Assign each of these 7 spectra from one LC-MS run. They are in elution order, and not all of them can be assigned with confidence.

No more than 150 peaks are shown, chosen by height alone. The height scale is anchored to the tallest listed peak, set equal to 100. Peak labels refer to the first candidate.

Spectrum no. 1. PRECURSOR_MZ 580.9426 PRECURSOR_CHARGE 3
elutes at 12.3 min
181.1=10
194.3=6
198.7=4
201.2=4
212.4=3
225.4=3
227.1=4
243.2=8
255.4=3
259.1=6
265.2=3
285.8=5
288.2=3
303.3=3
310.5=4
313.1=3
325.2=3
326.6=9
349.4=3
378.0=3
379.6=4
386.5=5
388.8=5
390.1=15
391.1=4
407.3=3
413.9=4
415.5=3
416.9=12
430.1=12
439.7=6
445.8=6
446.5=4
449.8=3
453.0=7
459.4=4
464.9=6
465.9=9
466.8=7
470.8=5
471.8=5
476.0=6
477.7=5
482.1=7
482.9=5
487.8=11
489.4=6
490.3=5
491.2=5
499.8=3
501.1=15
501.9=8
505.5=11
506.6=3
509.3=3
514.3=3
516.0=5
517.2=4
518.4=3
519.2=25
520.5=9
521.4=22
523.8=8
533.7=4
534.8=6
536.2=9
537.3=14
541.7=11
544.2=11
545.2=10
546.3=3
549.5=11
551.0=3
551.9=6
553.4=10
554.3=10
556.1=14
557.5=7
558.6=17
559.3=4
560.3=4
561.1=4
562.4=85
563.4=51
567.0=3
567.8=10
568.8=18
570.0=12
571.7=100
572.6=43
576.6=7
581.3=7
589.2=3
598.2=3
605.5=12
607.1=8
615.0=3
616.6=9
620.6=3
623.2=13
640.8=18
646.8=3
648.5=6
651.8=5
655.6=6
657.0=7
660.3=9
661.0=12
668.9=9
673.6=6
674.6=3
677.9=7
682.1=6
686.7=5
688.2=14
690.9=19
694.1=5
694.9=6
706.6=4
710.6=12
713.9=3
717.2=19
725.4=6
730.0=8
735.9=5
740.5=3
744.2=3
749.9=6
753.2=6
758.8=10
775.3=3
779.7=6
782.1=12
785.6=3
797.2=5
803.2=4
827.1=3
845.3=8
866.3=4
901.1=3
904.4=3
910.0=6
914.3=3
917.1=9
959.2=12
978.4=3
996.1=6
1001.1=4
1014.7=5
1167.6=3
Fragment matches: nothing assigned
Possible sequences: no peptide assigned

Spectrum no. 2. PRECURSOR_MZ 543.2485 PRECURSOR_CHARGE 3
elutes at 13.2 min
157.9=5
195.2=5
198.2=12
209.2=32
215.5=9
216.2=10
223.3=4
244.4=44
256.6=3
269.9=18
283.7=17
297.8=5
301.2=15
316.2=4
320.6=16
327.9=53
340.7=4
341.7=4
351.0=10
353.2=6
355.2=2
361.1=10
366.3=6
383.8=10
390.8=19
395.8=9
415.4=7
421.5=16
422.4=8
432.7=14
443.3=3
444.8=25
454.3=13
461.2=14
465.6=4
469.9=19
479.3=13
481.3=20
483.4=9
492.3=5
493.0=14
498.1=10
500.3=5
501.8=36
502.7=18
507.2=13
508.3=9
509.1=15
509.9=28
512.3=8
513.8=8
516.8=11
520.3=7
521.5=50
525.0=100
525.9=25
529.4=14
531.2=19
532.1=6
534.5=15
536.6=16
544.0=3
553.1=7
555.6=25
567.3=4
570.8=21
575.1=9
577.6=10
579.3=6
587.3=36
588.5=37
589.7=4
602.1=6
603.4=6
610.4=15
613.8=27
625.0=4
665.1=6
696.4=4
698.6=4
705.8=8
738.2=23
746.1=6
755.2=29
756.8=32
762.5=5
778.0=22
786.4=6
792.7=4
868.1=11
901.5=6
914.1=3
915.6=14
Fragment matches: nothing assigned
Possible sequences: none found

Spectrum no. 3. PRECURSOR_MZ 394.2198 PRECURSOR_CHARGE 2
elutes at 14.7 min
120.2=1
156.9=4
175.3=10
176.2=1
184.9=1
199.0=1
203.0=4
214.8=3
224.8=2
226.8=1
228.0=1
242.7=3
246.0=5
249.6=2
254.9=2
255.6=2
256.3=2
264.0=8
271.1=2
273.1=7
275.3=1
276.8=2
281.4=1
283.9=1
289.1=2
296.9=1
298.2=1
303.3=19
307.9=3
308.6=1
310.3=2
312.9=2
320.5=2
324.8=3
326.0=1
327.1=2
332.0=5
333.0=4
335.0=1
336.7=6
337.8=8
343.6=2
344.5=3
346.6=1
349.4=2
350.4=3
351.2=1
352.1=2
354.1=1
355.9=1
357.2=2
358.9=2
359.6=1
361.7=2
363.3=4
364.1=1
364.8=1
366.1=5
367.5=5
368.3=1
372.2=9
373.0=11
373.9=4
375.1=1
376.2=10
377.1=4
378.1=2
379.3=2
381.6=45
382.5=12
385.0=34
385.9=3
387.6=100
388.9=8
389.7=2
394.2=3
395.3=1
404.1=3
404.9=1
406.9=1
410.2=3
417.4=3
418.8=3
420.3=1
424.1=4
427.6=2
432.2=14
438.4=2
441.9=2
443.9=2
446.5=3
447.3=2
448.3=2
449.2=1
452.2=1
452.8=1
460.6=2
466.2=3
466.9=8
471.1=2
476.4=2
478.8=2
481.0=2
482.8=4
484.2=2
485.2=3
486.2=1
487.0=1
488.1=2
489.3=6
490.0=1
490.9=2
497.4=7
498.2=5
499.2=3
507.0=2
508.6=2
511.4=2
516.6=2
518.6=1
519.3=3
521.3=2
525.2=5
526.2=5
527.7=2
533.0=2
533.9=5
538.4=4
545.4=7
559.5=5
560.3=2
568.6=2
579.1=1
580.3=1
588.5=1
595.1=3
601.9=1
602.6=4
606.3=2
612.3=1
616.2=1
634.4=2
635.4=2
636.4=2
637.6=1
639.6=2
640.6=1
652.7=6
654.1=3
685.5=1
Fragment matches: 175.3 -> y1+ +R; 303.3 -> y3+ +GA; 432.2 -> y4+ +E; 545.4 -> y5+ +I; 385.0 -> prec-H2O++
Possible sequences:
#1 ELIEGAR, 60%

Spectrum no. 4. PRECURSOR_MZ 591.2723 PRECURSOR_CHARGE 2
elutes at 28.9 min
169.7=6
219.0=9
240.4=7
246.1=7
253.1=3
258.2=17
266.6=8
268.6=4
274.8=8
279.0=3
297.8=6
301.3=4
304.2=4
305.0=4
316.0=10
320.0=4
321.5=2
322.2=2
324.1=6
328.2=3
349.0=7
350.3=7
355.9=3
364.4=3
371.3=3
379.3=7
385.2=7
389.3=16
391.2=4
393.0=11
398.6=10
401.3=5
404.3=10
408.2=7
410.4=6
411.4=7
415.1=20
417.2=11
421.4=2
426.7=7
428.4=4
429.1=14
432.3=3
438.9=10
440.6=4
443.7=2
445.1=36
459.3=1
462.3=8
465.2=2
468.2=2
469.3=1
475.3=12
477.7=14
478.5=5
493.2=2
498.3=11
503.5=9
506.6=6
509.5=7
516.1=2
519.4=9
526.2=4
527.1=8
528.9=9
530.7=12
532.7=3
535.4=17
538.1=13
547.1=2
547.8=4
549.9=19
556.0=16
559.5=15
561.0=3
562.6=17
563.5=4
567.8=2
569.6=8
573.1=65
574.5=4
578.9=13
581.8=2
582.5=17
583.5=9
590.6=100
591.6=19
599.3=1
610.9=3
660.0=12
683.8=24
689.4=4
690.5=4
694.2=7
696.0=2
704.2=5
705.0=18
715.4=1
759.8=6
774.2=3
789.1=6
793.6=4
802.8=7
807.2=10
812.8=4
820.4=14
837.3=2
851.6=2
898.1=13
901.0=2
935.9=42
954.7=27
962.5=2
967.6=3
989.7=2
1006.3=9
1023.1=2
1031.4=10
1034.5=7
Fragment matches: nothing assigned
Possible sequences: unassigned

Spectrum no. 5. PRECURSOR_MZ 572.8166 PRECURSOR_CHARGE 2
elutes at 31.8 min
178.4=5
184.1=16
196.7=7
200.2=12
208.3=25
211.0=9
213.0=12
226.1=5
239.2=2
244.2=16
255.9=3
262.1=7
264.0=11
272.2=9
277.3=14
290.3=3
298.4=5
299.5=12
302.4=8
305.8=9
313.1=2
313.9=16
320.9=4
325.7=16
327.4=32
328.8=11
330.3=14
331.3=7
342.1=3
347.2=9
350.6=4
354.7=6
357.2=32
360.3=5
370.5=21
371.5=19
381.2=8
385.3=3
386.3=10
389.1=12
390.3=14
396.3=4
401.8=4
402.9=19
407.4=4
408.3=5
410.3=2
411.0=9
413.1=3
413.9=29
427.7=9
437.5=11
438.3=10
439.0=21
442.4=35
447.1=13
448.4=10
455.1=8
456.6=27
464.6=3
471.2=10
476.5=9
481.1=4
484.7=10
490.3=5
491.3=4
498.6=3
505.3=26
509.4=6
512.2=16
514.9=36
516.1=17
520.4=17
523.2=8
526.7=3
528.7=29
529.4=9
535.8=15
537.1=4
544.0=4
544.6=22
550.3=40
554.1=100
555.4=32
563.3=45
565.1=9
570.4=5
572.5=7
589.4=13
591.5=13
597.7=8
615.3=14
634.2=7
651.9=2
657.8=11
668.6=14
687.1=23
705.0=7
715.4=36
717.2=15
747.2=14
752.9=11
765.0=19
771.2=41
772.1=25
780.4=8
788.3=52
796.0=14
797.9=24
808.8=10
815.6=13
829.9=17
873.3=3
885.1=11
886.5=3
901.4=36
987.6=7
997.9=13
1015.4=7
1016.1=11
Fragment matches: nothing assigned
Possible sequences: none found

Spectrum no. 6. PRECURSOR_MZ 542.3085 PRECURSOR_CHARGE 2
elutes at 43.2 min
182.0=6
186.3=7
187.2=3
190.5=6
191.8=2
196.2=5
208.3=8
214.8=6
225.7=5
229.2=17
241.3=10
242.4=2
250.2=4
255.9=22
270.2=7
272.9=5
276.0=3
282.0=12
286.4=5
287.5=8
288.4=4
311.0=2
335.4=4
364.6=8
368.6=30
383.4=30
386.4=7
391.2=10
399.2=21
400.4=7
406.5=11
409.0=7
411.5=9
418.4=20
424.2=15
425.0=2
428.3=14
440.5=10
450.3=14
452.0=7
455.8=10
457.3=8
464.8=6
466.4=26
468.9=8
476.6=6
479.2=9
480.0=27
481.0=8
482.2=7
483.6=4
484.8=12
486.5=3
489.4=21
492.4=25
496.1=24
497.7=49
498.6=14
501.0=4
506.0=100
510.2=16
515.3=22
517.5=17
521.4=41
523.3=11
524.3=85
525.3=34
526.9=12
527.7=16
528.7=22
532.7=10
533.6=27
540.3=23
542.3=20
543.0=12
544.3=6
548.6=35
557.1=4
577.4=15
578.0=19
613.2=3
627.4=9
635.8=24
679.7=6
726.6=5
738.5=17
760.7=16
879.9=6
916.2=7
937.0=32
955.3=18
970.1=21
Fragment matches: nothing assigned
Possible sequences: no confident match

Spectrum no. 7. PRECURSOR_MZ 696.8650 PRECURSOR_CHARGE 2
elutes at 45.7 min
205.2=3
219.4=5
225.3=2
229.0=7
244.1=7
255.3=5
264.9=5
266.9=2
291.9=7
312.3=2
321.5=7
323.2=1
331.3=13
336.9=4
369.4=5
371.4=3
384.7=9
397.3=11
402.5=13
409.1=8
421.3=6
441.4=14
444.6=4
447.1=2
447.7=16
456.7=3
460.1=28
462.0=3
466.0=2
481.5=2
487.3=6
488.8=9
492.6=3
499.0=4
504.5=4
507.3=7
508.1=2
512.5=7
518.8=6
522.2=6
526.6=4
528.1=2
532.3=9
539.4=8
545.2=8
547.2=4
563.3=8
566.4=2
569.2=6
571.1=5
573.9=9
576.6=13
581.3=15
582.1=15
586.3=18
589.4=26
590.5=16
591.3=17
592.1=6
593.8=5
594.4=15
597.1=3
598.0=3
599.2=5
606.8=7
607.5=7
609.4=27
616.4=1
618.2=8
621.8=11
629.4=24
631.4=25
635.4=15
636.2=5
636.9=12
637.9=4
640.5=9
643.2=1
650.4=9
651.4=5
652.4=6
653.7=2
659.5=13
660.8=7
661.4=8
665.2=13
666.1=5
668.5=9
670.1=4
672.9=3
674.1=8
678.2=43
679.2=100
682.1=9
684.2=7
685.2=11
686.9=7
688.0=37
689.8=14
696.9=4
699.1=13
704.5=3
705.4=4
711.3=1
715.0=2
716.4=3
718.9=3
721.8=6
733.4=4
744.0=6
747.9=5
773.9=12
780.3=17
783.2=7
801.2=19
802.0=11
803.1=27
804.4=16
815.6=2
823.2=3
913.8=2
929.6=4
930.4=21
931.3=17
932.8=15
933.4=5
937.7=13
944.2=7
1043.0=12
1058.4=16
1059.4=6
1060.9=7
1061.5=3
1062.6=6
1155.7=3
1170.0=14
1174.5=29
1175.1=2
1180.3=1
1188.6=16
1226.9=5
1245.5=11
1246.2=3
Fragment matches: nothing assigned
Possible sequences: unidentified

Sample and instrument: The sample was taken from Trichococcus patagoniensis. Experimental condition: strain: DSM 18806T; material: cells; treatment: growth at 30 °C; extract: French press lysate, in-gel tryptic digest; fraction: gel slice c. Digest: trypsin. Acquisition: CID on LTQ Orbitrap. Fragment tolerance: 0.5 m/z.